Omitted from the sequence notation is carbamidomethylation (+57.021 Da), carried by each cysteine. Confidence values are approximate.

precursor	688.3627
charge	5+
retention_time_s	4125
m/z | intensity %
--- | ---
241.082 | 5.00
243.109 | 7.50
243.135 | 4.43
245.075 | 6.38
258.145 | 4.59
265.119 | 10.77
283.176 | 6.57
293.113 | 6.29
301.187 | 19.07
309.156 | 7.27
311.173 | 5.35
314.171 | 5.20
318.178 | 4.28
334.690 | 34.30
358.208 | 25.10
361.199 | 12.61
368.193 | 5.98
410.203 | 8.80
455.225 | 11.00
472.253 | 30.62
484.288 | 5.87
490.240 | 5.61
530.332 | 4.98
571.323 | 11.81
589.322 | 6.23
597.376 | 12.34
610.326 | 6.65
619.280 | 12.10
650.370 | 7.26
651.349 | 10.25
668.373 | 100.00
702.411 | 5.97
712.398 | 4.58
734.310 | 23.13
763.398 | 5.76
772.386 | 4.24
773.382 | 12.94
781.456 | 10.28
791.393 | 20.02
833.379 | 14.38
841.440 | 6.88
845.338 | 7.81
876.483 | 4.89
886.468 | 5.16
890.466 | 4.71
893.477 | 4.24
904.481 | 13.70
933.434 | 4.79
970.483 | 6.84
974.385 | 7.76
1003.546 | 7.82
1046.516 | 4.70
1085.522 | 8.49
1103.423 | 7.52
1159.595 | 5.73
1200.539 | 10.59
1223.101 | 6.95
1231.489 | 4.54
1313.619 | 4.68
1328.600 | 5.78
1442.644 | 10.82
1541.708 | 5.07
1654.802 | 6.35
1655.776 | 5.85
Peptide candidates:
1. LPAGTTSYLVNQDDEEDLRLVDLVIPVNGPGK (prob. 0.90)
Mods: none | Theoretical neutral mass: 3436.7726 Da | Error: +1.3 ppm | Explained intensity: 56% | Backbone bonds with an ion: 10 of 31 | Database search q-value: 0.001 | Residues whose order the peaks leave open: L1-Y8, N11-D22, L23-V24, P30-K32
Labelled peaks: 243.11 (internal NQ) | 245.08 (internal DE) | 283.18 (y3-H2O) | 301.19 (y3) | 311.17 (internal PVN) | 334.69 (y7^2) | 358.21 (y4) | 368.19 (internal PVNG) | 455.23 (y5-NH3) | 472.25 (y5) | 484.29 (internal RLVD) | 571.32 (y6) | 610.33 (b7-H2O) | 651.35 (y7-NH3) | 668.37 (y7) | 763.40 (a8) | 773.38 (b8-H2O) | 781.46 (y8) | 791.39 (b8) | 876.48 (a9) | 886.47 (b9-H2O) | 904.48 (b9) | 1003.55 (b10) | 1223.10 (b22^2)

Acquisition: Proteolysis: trypsin. Tandem mass spectra were obtained by HCD.